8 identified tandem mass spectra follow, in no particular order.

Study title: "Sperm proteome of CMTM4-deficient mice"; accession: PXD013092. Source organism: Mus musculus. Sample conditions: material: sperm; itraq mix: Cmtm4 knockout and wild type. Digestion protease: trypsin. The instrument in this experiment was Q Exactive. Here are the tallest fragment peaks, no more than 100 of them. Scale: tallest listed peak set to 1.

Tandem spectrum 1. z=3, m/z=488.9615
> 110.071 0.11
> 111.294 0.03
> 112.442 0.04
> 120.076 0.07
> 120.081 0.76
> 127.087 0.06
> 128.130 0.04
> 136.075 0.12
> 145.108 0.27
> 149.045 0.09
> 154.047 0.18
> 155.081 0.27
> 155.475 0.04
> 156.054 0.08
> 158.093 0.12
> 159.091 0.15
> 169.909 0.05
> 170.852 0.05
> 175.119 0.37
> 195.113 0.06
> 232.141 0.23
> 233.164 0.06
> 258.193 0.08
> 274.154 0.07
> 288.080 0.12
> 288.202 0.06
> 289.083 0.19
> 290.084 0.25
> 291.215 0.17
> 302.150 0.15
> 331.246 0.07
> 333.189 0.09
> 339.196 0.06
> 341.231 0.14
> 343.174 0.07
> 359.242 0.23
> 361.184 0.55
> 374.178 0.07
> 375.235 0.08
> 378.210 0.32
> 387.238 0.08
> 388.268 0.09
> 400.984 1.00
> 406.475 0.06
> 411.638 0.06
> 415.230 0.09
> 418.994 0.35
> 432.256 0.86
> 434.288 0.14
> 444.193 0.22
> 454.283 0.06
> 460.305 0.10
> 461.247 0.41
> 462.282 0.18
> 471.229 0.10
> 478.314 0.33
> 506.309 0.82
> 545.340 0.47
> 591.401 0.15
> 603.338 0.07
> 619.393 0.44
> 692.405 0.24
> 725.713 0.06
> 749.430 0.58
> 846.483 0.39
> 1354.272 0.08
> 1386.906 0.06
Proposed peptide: (itraq4)-LTFIPGFIGSLR
Estimated probability: 0.99
Competing matches: none found
Bond coverage: 11 of 11
Species: Mus musculus
Assignments: 432.256: y4, 506.309: b3, 120.081: imm(F), 749.430: y7, 545.340: y5, 619.393: b4, 846.483: y8, 175.119: y1, 478.314: a3, 155.081: internal PG, 145.108: intact tag, 692.405: y6, 359.242: b2, 591.401: a4, 302.150: internal PGF, 341.231: b2-H2O, 158.093: y1-NH3, 415.230: y4-NH3, 258.193: b1, 375.235: y3, 331.246: a2, 127.087: internal PG-CO, 288.202: y2

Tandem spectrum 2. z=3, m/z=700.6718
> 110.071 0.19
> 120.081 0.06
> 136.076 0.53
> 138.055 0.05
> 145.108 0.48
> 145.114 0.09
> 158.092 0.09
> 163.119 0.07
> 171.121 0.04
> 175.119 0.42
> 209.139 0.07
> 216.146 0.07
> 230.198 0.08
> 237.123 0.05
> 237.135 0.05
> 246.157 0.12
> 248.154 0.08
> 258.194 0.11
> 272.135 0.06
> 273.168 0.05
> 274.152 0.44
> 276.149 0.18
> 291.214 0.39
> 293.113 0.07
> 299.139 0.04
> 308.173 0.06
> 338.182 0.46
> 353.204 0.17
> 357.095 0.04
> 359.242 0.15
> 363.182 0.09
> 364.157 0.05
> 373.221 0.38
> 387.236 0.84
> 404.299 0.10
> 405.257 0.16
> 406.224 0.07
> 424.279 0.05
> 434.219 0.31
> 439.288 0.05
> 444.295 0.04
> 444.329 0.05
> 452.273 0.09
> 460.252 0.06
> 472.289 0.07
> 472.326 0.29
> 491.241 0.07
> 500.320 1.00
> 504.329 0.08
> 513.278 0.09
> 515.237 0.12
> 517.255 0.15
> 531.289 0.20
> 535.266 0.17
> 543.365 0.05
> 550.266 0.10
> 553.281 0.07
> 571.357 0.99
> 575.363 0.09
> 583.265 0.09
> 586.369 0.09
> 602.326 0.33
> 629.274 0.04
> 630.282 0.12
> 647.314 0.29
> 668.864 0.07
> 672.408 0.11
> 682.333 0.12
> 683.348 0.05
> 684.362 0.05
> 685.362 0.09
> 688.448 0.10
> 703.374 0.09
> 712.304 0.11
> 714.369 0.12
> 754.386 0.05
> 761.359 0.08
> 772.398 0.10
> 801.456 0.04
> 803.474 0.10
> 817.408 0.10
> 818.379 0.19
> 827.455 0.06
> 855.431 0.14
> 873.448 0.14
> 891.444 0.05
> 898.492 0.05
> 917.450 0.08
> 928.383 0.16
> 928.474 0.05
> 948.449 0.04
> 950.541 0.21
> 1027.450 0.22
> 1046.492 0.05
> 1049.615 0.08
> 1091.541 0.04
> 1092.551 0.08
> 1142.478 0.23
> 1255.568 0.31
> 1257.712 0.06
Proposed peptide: (itraq4)-IDSAATSTYEVGNPPDYR
Estimated probability: 0.99
Competing matches: none found
Bond coverage: 14 of 17
Species: Mus musculus
Assignments: 136.076: imm(Y), 145.108: intact tag, 338.182: y2, 175.119: y1, 373.221: b2, 602.326: b5, 647.314: y5, 531.289: b4, 818.379: y7, 873.448: b8-H2O, 630.282: y5-NH3, 515.237: y9-NH3++, 258.194: b1, 550.266: y4, 772.398: b7-H2O, 703.374: b6, 513.278: b4-H2O, 158.092: y1-NH3, 685.362: b6-H2O, 917.450: y8, 761.359: y6, 230.198: a1, 460.252: b3, 1046.492: y9

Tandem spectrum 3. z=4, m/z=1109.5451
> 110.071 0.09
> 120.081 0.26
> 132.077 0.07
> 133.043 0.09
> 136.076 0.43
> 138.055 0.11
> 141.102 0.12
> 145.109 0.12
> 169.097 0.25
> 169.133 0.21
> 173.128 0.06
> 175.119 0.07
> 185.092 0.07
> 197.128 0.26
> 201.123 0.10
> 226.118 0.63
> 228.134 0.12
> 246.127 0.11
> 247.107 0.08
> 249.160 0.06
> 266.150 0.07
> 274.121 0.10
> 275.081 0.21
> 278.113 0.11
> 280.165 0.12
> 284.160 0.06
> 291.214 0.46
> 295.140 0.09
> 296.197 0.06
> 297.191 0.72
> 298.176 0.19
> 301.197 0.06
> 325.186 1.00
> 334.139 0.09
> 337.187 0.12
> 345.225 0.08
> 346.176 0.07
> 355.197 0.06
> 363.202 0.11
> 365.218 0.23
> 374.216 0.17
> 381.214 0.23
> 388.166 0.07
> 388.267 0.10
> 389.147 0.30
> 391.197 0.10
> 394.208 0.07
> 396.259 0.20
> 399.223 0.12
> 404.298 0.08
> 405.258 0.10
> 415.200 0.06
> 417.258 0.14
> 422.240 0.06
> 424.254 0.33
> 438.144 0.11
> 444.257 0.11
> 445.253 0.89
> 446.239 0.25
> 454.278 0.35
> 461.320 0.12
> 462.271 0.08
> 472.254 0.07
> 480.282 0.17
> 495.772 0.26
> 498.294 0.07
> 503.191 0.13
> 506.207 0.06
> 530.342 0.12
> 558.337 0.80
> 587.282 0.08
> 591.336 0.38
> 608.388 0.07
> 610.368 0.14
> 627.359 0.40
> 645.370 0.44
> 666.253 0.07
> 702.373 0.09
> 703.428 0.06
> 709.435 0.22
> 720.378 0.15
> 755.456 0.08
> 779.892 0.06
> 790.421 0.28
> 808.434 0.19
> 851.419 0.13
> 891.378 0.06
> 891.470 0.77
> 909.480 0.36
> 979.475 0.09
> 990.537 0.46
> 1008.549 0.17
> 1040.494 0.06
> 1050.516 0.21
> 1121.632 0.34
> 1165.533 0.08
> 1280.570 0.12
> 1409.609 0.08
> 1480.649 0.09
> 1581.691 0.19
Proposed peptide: (itraq4)-ATGAISYTVLYNC(cam)LDFPAGVVPVTTVTAEDDAQMEHYK(itraq4)
Estimated probability: 0.99
Competing matches: none found
Bond coverage: 20 of 37
Species: Mus musculus
Assignments: 325.186: internal PAGV, 445.253: b4, 558.337: b5, 891.470: b8-H2O, 226.118: internal PAG, 291.214: y1, 990.537: b9-H2O, 645.370: b6, 136.076: imm(Y), 627.359: b6-H2O, 591.336: y3, 909.480: b8, 454.278: y2, 1121.632: b10, 424.254: internal PAGVV, 389.147: internal C(cam)LD, 790.421: b7-H2O, 120.081: imm(F), 197.128: internal VP, 169.097: internal PA, 275.081: internal NC(cam), 169.133: internal VP-CO, 1050.516: y7, 298.176: internal PVT, 1581.691: y12, 808.434: b7, 374.216: b3, 1008.549: b9, 720.378: y4, 417.258: a4, 851.419: y5, 503.191: internal NC(cam)LD, 145.109: intact tag, 280.165: internal PVT-H2O, 141.102: internal PA-CO, 228.134: internal AGV, 1280.570: y9, 399.223: internal PVTT, 530.342: a5, 246.127: internal C(cam)L-CO, 438.144: internal YNC(cam), 278.113: internal YN, 201.123: internal IS, 274.121: internal C(cam)L, 391.197: internal LYN, 702.373: y4-H2O, 1480.649: y11, 110.071: imm(H), 979.475: y6, 133.043: imm(C(cam)), 1409.609: y10, 1165.533: y8, 388.166: internal NC(cam)L, 498.294: internal PVTTV, 296.197: internal VVP, 173.128: internal IS-CO

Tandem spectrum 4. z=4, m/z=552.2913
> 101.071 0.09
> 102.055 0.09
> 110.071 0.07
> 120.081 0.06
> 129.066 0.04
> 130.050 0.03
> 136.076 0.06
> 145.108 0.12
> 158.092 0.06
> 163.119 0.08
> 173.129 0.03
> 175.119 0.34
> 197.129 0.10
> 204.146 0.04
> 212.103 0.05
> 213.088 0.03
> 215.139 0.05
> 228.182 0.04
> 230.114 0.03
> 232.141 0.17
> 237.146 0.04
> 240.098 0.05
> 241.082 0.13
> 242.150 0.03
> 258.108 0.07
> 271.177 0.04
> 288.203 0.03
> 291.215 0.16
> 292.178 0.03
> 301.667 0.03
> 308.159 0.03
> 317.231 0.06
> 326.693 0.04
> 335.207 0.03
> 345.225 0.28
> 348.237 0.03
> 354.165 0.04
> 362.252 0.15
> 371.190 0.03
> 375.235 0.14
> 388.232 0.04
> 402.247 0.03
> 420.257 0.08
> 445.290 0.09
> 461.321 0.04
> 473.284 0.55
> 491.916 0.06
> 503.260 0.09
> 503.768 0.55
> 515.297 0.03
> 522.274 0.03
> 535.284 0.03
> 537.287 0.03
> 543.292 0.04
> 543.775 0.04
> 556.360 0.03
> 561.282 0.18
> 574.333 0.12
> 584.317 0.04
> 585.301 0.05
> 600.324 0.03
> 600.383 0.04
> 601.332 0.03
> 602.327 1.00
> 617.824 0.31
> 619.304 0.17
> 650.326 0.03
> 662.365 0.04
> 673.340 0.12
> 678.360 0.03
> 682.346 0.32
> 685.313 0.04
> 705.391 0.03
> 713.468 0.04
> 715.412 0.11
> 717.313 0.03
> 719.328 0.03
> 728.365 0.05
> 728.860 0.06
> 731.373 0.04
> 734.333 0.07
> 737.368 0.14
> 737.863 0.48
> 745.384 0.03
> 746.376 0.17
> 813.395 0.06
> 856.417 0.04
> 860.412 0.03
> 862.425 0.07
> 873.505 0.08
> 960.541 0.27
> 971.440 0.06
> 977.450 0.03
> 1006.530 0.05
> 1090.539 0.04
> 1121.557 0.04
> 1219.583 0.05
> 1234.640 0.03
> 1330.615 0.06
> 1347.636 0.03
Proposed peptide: (itraq4)-SIQEIQELDK(itraq4)DDESLR
Estimated probability: 0.99
Competing matches: none found
Bond coverage: 14 of 15
Species: Mus musculus
Assignments: 602.327: b4, 503.768: y7++, 473.284: b3, 737.863: y11-NH3++, 175.119: y1, 682.346: y10++, 617.824: y9++, 345.225: b2, 561.282: y8++, 619.304: y5, 232.141: b1, 746.376: y11++, 737.368: y11-H2O++, 375.235: y3, 673.340: y10-H2O++, 574.333: a4, 145.108: intact tag, 715.412: b5, 445.290: a3, 503.260: internal DK(itraq4)D, 101.071: imm(Q), 102.055: imm(E), 258.108: internal QE, 734.333: y6, 158.092: y1-NH3, 317.231: a2, 585.301: b4-NH3, 1006.530: y7, 240.098: internal QE-H2O, 388.232: internal DK(itraq4), 204.146: a1, 584.317: b4-H2O, 1121.557: y8, 271.177: y2-NH3, 230.114: internal QE-CO, 288.203: y2, 242.150: internal IQ, 1234.640: y9, 371.190: internal IQE

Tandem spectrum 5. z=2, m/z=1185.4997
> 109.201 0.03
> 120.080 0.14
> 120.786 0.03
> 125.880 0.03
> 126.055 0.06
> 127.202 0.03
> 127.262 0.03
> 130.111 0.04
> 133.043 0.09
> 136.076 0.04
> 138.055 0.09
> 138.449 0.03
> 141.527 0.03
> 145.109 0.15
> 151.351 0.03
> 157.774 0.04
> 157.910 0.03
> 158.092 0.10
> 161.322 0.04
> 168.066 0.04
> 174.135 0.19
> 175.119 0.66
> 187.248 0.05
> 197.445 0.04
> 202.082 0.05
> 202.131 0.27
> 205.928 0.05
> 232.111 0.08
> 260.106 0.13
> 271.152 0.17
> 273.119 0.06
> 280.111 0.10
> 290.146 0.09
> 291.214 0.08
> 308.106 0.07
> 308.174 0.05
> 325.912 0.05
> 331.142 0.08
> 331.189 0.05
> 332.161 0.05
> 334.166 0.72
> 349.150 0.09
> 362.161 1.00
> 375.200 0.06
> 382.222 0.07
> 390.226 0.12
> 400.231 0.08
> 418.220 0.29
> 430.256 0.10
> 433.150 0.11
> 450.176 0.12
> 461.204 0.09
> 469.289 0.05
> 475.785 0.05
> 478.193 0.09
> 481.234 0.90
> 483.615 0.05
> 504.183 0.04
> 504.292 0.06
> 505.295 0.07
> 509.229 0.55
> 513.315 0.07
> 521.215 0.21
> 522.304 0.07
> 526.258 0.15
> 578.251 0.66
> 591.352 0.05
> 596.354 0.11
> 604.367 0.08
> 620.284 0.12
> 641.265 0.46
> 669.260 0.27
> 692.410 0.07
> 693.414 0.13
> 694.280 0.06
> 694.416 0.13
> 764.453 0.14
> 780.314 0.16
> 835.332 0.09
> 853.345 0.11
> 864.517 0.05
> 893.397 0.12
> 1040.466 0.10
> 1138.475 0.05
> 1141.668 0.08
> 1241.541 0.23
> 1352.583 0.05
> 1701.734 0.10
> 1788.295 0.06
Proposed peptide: (itraq4)-GC(cam)FC(cam)PSFESNFLC(cam)VAC(cam)DR
Estimated probability: 0.99
Competing matches: none found
Bond coverage: 14 of 17
Species: Mus musculus
Assignments: 362.161: b2, 481.234: a3, 334.166: a2, 175.119: y1, 509.229: b3, 641.265: a4, 669.260: b4, 202.131: b1, 1241.541: y10, 521.215: y4, 174.135: a1, 780.314: y6, 145.109: intact tag, 120.080: imm(F), 260.106: internal C(cam)V, 620.284: y5, 893.397: y7, 450.176: y3, 853.345: b6, 433.150: y3-NH3, 1040.466: y8, 158.092: y1-NH3, 280.111: internal C(cam)F-CO, 1701.734: y14, 133.043: imm(C(cam)), 835.332: b6-H2O, 461.204: internal PSFE, 349.150: internal SNF, 478.193: internal FESN, 290.146: y2, 331.142: internal C(cam)VA, 232.111: internal C(cam)V-CO, 308.106: internal C(cam)F, 375.200: internal NFL, 273.119: y2-NH3, 1352.583: y11-H2O, 202.082: internal SN, 332.161: internal PSF, 504.183: y4-NH3

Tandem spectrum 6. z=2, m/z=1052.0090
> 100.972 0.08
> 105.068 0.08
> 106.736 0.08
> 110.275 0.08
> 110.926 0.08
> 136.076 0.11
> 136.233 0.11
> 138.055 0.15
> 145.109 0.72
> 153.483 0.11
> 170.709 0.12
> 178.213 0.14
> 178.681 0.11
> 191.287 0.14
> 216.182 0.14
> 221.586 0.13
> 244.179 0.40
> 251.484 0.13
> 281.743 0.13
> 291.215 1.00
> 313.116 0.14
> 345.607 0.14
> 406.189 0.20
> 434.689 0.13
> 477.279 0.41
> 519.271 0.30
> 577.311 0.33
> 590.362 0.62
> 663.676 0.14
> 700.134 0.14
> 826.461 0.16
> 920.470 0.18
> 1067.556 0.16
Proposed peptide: (itraq4)-VFGEESNEFTNDLGEK(itraq4)
Estimated probability: 0.90
Competing matches: none found
Bond coverage: 7 of 15
Species: Mus musculus
Assignments: 291.215: y1, 145.109: intact tag, 590.362: y4, 477.279: y3, 244.179: b1, 577.311: b4, 920.470: y7, 1067.556: y8, 216.182: a1

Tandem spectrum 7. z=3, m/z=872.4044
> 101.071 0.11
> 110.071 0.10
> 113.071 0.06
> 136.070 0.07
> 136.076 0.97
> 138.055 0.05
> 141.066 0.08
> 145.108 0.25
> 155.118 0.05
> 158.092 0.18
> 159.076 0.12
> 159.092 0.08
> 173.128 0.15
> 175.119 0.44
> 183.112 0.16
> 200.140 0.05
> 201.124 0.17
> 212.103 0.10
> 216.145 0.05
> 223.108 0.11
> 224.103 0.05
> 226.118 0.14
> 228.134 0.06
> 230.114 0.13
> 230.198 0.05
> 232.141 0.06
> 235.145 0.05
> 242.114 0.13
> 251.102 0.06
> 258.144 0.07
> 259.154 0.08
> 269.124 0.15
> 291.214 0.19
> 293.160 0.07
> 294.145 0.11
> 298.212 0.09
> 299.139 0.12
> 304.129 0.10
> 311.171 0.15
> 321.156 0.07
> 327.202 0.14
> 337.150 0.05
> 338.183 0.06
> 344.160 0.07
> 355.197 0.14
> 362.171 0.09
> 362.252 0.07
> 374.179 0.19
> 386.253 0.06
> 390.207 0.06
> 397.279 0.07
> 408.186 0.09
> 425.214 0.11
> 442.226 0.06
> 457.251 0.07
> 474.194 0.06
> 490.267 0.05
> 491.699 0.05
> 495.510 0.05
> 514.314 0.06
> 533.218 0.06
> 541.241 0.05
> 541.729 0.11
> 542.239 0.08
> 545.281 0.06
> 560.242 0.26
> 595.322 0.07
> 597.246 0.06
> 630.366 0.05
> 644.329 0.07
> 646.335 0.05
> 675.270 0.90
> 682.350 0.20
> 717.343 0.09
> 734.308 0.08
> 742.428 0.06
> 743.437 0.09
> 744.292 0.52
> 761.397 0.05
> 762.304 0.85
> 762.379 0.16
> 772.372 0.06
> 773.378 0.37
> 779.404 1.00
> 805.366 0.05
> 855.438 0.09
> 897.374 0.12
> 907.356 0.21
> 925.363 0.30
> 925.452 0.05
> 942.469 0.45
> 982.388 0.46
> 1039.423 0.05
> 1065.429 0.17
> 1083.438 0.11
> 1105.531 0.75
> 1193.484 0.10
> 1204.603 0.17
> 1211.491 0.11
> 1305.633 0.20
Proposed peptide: (itraq4)-NDGEDSYGTQVTVYYPSGLSYR
Estimated probability: 0.99
Competing matches: none found
Bond coverage: 19 of 21
Assignments: 779.404: y7, 136.076: imm(Y), 675.270: b5, 762.304: b6, 1105.531: y9, 744.292: b6-H2O, 982.388: b8, 942.469: y8, 175.119: y1, 925.363: b7, 560.242: b4, 145.108: intact tag, 907.356: b7-H2O, 682.350: y6, 1305.633: y11, 374.179: b2, 158.092: y1-NH3, 201.124: internal VT, 1204.603: y10, 1065.429: b9-H2O, 183.112: internal VT-H2O, 762.379: y7-NH3, 173.128: internal VT-CO, 355.197: internal PSGL, 242.114: internal PSG, 230.114: internal TQ, 159.076: internal GT, 897.374: a7, 101.071: imm(Q), 1083.438: b9, 223.108: internal SY-CO, 1211.491: b10, 425.214: y3, 1193.484: b10-H2O, 212.103: internal TQ-H2O, 408.186: y3-NH3, 734.308: a6, 542.239: b4-H2O, 259.154: b1, 141.066: internal GT-H2O, 321.156: y2-NH3, 644.329: y11-H2O++, 595.322: y5, 258.144: internal SGL, 338.183: y2, 228.134: internal QV, 390.207: y7++, 442.226: internal PSGLS, 251.102: internal SY, 925.452: y8-NH3, 224.103: internal PSG-H2O, 200.140: internal QV-CO, 761.397: y7-H2O

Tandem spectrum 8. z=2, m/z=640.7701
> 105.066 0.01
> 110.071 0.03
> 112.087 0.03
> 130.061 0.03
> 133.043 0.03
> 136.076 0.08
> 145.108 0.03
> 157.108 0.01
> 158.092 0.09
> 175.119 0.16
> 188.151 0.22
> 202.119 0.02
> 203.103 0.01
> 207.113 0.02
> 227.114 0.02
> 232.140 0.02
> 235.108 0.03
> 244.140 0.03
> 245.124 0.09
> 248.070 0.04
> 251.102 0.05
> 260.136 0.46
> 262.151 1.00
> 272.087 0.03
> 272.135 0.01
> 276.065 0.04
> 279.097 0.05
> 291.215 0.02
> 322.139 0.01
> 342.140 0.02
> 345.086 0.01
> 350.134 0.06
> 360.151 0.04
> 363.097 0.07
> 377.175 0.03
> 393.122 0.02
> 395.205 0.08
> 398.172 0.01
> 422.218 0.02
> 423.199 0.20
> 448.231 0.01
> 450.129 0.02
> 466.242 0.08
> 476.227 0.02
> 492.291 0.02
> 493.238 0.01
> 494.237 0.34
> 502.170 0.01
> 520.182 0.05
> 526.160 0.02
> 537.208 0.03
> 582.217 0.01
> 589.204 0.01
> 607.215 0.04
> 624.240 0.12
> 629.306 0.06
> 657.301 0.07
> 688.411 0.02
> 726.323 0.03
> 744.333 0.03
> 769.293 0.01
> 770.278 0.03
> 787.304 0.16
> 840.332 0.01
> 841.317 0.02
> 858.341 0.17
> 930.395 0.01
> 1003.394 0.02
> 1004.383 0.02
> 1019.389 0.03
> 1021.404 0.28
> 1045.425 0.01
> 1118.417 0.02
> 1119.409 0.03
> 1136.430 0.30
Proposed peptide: (itraq4)-DYAYSC(cam)DSR
Estimated probability: 0.99
Competing matches: none found
Bond coverage: 8 of 8
Species: Mus musculus
Assignments: 262.151: y2, 260.136: b1, 494.237: b3, 1021.404: y8, 423.199: b2, 858.341: y7, 175.119: y1, 787.304: y6, 624.240: y5, 245.124: y2-NH3, 158.092: y1-NH3, 136.076: imm(Y), 395.205: a2, 466.242: a3, 657.301: b4, 363.097: internal SC(cam)D, 629.306: a4, 520.182: y4-NH3, 251.102: internal YS, 276.065: internal C(cam)D, 607.215: y5-NH3, 360.151: y3-NH3, 248.070: internal SC(cam), 244.140: y2-H2O, 726.323: b5-H2O, 133.043: imm(C(cam)), 235.108: internal YA, 145.108: intact tag, 537.208: y4, 770.278: y6-NH3, 1019.389: b7, 112.087: imm(R-NH3), 377.175: y3, 744.333: b5, 207.113: internal YA-CO, 526.160: internal YSC(cam)D, 1003.394: y8-H2O, 232.140: a1, 450.129: internal SC(cam)DS, 1004.383: y8-NH3, 476.227: b3-H2O, 841.317: y7-NH3, 345.086: internal SC(cam)D-H2O, 769.293: y6-H2O, 322.139: internal AYS, 840.332: y7-H2O, 157.108: y1-H2O, 398.172: internal YAY